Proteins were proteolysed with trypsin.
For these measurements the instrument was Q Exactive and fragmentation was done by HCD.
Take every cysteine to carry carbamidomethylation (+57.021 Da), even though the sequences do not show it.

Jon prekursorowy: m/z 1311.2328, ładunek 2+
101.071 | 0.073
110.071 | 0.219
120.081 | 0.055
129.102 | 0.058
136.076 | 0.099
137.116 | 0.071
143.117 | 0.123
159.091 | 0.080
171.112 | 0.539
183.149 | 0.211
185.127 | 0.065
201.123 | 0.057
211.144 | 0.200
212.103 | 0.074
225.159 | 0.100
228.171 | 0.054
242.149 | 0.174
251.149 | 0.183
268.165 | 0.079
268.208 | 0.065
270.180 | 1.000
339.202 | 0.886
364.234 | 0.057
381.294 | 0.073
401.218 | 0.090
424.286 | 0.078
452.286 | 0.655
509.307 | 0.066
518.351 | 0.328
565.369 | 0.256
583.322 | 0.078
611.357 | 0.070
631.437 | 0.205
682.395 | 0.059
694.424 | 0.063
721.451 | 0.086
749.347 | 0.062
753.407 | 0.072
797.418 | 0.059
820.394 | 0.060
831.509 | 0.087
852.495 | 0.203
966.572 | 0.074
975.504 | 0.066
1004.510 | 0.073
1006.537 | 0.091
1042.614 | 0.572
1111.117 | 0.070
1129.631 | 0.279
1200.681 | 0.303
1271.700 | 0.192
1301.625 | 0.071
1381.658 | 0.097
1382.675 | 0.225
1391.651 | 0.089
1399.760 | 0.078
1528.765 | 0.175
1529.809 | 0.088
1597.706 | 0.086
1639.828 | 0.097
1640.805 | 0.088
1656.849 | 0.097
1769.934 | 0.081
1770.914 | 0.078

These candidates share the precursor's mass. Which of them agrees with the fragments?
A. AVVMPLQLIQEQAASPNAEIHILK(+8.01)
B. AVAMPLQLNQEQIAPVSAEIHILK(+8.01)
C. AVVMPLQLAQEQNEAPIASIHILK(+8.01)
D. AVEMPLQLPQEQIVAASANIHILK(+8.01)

Candidate A.

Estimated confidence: confident
Annotation:
270.180	b3
339.202	internal-PLQ
452.286	internal-PLQL
1042.614	y9
171.112	b2
518.351	y4
1200.681	y11
1129.631	y10
565.369	internal-PLQLI
110.071	immonium H
183.149	internal-PL-CO
631.437	y5
852.495	b8
211.144	internal-PL
1271.700	y12
251.149	internal-IH
242.149	internal-LQ
143.117	a2
1656.849	y15
1639.828	y15-NH3
401.218	b4
831.509	y7
1769.934	y16
1399.760	y13
212.103	internal-PN
381.294	y3
101.071	immonium Q
137.116	y1-H2O
1111.117	y20++
611.357	b6
268.208	y2
364.234	internal-IHI